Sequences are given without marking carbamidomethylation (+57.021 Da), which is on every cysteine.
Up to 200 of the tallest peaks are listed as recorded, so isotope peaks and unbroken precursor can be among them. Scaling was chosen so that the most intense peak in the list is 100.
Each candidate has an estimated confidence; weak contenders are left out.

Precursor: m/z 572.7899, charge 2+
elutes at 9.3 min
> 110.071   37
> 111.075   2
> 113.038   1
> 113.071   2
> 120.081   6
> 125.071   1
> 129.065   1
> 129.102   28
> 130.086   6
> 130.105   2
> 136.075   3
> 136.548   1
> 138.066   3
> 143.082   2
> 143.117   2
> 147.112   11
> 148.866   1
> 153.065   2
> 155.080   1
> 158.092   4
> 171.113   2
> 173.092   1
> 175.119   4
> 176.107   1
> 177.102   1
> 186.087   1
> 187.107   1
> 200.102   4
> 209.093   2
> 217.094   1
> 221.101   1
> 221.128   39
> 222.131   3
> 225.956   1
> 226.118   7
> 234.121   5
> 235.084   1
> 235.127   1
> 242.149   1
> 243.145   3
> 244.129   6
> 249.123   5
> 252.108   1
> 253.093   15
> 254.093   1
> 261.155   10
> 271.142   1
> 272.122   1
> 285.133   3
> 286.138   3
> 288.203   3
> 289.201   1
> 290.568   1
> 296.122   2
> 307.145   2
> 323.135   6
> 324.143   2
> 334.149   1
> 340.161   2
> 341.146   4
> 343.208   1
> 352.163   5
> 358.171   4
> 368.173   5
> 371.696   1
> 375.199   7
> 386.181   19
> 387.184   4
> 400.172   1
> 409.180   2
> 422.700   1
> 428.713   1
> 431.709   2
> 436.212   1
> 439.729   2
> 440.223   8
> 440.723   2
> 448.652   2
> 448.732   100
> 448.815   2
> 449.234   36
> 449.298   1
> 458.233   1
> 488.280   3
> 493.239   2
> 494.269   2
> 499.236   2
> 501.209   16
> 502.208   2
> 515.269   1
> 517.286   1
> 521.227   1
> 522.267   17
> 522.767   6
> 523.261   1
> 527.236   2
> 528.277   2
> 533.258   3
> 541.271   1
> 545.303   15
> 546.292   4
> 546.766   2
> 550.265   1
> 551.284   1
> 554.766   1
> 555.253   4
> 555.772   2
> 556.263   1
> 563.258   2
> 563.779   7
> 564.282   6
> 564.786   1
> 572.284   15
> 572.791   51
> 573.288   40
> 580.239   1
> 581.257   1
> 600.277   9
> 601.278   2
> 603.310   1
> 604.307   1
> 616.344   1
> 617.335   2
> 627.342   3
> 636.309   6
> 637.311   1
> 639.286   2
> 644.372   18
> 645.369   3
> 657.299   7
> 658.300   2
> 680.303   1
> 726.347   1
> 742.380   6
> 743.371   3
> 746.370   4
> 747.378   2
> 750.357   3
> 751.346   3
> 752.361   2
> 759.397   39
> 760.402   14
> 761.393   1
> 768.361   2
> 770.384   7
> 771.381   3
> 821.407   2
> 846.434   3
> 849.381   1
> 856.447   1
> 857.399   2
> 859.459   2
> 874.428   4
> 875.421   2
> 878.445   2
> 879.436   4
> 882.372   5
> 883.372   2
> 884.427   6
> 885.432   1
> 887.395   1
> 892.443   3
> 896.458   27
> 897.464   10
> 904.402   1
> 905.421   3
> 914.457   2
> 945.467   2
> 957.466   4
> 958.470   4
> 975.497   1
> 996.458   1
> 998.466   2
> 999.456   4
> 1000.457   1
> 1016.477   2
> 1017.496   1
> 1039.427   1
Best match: TFHDVGLNNK - 0.99
PTMs: none
Calculated mass: 1143.5673 Da
Precursor mass error: -1.8 ppm
Matched intensity: 74%
Backbone bonds with an ion: 9 of 9
Neutral mass: 1143.565 Da
Cleavage: one end was not made by the enzyme
Fragment matches:
ion	m/z
y1	147.112
y2	261.155
y3	375.199
y4	488.280
y5	545.303
y6	644.372
y7	759.397
y8	896.458
y8²⁺	448.732
y9²⁺	522.267
b2	249.123
b3	386.181
b4	501.209
b5	600.277
b6	657.299
b7	770.384
b8	884.427
b9	998.466
y1-H2O	129.102
y1-NH3	130.086
y2-H2O	243.145
y2-NH3	244.129
y3-NH3	358.171
y5-NH3	528.277
y6-NH3	627.342
y8-H2O	878.445
y8-NH3	879.436
y8-H2O²⁺	439.729
y8-NH3²⁺	440.223
b3-H2O	368.173
b6-H2O	639.286
a2	221.128
a5	572.284
precursor-H2O²⁺	563.779
precursor²⁺	572.791
GL-CO internal	143.117
GL internal	171.113
HD internal	253.093
DVG internal	272.122
FH internal	285.133
HDV internal	352.163
HDVG internal	409.180
immonium H	110.071
immonium F	120.081
immonium H+i	111.075
y1-H2O+i	130.105
a2+i	222.131
HD internal+i	254.093
b3+i	387.184
y8-NH3²⁺+i	440.723
y8²⁺+i	449.234
b4+i	502.208
y9²⁺+i	522.767
precursor-H2O²⁺+i	564.282
precursor-H2O²⁺+2i	564.786
precursor²⁺+i	573.288
b5+i	601.278
b6+i	658.300
y7+i	760.402
b8+i	885.432
y8+i	897.464

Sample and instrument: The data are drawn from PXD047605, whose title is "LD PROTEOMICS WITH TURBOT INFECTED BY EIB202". The sample under study is from Scophthalmus maximus. Sample conditions: material: liver lipid droplets; time: 48 hours post-injection; treatment: PBS injection (control). Protein cleavage by trypsin. The measurements used Q Exactive HF as the mass spectrometer and HCD for fragmentation.